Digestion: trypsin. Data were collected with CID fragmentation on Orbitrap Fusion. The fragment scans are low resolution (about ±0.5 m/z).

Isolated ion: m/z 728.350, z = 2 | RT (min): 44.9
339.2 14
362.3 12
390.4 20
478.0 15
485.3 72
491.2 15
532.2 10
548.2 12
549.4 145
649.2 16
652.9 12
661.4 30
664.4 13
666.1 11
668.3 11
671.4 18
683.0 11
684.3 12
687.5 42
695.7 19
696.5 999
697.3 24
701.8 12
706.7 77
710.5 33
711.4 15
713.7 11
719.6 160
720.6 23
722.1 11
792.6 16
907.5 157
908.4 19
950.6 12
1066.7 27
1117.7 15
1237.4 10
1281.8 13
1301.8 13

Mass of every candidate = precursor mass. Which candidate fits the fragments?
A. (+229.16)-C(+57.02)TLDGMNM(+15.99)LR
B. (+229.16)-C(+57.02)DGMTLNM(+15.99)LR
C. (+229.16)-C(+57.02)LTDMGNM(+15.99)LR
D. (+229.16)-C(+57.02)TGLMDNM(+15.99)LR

D: (+229.16)-C(+57.02)TGLMDNM(+15.99)LR.

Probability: 99%
Fragment matches:
* 390.4 = b1
* 549.4 = y4
* 661.4 = b4
* 719.6 = precursor-H2O++
* 907.5 = b6
* 908.4 = b6 M+1
* 1066.7 = y9